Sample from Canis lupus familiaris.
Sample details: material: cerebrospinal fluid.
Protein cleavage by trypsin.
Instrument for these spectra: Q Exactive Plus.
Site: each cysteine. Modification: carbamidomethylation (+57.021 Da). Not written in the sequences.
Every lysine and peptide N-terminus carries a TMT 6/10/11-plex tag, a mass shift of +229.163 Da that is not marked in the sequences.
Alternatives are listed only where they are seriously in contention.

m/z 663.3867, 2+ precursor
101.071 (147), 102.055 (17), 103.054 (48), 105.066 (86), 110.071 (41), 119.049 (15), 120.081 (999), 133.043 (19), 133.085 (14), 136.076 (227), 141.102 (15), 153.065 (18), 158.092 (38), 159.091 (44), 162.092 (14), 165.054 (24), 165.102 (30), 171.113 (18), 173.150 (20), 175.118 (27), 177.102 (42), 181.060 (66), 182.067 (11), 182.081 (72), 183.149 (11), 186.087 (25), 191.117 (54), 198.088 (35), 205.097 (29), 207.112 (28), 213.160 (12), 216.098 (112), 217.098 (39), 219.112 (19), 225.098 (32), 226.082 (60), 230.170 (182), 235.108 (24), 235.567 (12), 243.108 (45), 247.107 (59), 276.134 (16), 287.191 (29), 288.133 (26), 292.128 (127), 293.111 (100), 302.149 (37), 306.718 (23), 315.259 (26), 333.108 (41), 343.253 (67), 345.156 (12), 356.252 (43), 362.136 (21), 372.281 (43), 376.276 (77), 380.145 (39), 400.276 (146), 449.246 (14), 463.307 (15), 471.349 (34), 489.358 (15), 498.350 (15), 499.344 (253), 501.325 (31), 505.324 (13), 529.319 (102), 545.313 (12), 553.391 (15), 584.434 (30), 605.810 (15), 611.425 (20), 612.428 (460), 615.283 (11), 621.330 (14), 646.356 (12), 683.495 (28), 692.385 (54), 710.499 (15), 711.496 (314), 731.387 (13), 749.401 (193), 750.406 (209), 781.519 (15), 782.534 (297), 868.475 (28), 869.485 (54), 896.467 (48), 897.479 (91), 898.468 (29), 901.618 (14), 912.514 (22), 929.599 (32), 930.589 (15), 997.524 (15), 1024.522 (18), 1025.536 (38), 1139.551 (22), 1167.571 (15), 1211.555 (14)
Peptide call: GLVLVAFSQY
Assignment confidence: 99%
Next best: nothing close
Modifications: only the fixed ones; Chemical formula: C61[13C]4H101N12[15N]O16; Calculated mass: 1324.7594 Da; Precursor error: -0.4 ppm; Bonds covered: 8 of 9; Protein's organism: Canis lupus; Precursor neutral mass: 1324.759 Da; Cleavage: one end was not made by the enzyme; Order not shown by the fragments: S8-Q9
Annotated peaks:
* 182.081 = y1+
* 615.283 = y5+
* 287.191 = b1+
* 400.276 = b2+
* 499.344 = b3+
* 612.428 = b4+
* 711.496 = b5+
* 782.534 = b6+
* 929.599 = b7+
* 292.128 = y2-H2O+
* 293.111 = y2-NH3+
* 380.145 = y3-NH3+
* 372.281 = a2+
* 471.349 = a3+
* 584.434 = a4+
* 171.113 = int(VA)
* 191.117 = int(AF-CO)
* 198.088 = int(SQ-H2O)
* 207.112 = int(FS-CO)
* 213.160 = int(LV)
* 216.098 = int(SQ)
* 217.098 = int(FS-H2O)
* 219.112 = int(AF)
* 235.108 = int(FS)
* 101.071 = Imm-Q
* 120.081 = Imm-F
* 136.076 = Imm-Y
* 230.170 = intact tag